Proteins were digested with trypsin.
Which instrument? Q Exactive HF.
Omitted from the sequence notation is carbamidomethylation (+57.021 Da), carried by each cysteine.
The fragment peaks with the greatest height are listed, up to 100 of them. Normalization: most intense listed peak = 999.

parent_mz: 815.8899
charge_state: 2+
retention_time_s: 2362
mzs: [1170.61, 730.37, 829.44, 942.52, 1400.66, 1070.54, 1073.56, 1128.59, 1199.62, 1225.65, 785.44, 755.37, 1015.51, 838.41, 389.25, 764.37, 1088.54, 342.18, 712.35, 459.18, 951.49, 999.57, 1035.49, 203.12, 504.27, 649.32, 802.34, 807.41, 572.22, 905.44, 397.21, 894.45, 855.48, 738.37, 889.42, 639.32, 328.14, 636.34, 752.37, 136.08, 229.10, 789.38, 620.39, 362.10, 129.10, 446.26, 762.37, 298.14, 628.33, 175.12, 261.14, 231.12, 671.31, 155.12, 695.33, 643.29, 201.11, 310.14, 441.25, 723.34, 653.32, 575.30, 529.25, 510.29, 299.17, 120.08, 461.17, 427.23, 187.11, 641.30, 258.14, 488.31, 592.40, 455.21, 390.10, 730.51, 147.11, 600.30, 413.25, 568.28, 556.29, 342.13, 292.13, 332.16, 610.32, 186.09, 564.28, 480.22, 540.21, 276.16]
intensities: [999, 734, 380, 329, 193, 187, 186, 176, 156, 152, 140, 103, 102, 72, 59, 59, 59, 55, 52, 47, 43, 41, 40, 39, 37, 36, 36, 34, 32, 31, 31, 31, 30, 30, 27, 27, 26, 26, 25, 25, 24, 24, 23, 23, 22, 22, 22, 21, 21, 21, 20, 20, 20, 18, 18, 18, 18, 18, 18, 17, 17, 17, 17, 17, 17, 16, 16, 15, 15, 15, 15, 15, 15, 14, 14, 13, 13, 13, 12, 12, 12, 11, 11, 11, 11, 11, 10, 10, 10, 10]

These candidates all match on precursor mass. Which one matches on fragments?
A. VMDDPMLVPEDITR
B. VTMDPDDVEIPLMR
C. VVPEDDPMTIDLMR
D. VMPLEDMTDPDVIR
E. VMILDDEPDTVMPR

A
b and y ions with a match: 12 for A, 2 for B, 1 for C, 4 for D and 3 for E.

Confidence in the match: very strong, 99%
Interpreted peaks:
ion	m/z
y1	175.12
a2	203.12
int PM	229.10
b2	231.12
int PED	342.13
int PML	342.18
int MDD	362.10
y3	389.25
int PMLV	441.25
int PEDI	455.21
b4	461.17
y4	504.27
b5-H2O	540.21
y6-H2O	712.35
y6	730.37
b7	802.34
y7	829.44
y8	942.52
y9	1073.56
y10	1170.61
y12	1400.66